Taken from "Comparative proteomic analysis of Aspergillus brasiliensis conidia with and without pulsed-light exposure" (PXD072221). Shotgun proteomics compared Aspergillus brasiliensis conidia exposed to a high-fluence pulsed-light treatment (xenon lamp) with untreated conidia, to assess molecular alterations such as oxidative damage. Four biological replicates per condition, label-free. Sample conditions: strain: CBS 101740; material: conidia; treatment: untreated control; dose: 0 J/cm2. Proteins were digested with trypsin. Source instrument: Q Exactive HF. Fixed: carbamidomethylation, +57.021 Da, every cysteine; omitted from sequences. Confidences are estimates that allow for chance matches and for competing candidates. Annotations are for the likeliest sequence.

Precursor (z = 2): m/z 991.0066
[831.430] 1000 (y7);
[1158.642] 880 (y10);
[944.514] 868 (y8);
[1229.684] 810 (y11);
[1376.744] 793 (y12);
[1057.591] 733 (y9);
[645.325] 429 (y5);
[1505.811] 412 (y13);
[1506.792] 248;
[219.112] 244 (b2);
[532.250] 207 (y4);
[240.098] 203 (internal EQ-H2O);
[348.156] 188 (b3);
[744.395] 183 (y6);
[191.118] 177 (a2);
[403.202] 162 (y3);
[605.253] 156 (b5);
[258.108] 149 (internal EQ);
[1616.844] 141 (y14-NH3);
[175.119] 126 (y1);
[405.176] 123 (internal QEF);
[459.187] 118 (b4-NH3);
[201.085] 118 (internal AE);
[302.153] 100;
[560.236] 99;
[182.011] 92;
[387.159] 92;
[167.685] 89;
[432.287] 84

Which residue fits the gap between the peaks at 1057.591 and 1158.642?
The distance between the peaks is 101.051, which fits the residue mass of threonine (T), 101.048.

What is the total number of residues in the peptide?
Residues: 17.

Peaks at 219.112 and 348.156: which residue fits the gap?
Observed difference: 129.044. Matching residue: glutamate (E). Residue mass: 129.043.

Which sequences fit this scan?
FAEQEFATLLSVLENNR 0.99

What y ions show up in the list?
y1, y3, y4, y5, y6, y7, y8, y9, y10, y11, y12 and y13.

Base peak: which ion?
m/z 831.430 is identified as y7, representing the last 7 residues (SVLENNR), charge 1+.

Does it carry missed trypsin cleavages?
No missed sites.

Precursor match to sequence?
The theoretical m/z is 991.0049, which gives an error of +1.7 ppm.